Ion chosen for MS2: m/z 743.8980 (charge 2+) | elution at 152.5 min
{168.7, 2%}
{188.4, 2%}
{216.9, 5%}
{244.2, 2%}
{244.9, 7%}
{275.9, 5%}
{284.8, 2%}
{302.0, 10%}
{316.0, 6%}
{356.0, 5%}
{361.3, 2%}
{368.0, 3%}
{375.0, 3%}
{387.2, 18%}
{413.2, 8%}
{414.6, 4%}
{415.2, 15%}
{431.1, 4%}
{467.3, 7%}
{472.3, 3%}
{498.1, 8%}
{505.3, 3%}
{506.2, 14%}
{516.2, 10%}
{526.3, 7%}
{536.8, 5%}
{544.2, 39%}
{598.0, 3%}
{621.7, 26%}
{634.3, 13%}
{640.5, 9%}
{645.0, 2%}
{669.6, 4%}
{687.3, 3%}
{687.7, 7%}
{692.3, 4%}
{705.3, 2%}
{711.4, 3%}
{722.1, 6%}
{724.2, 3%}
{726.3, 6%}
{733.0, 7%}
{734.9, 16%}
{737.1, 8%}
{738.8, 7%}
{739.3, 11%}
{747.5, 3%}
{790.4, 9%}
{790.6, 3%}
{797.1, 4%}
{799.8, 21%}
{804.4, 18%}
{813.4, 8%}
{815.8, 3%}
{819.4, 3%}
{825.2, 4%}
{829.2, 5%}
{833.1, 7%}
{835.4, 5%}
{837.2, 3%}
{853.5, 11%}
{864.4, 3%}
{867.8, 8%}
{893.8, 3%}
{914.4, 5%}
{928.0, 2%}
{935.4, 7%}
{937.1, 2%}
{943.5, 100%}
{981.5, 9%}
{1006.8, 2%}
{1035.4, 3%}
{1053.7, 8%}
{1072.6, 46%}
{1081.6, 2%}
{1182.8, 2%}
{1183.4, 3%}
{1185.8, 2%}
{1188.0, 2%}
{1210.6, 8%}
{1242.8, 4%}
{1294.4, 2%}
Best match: LMGIEPVLQMVTR
Assignment confidence: 99%
Modified residues: none | Formula: C65H115N17O18S2 | Monoisotopic mass: 1485.8047 Da | Bond coverage: 8 of 12 | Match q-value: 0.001 | Species: Desulfobacula toluolica | Measured neutral mass: 1485.781 Da | Stretches of unproven order: P6-V7, M10-R13
Fragment matches:
506.2: y4
634.3: y5
747.5: y6
943.5: y8
472.3: y8(2+)
1072.6: y9
536.8: y9(2+)
621.7: y11(2+)
687.3: y12(2+)
302.0: b3
415.2: b4
544.2: b5
853.5: b8
981.5: b9
526.3: b5-H2O
835.4: b8-H2O
387.2: a4
516.2: a5
734.9: p-H2O(2+)

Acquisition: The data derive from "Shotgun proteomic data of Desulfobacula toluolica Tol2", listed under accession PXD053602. The sample under study is from Desulfobacula toluolica Tol2. Conditions of this sample: strain: Tol2; material: cells. Proteolysis: trypsin. The measurements were made on Bruker Daltonics amaZon series. Expect fragment mass errors of up to 0.5 m/z.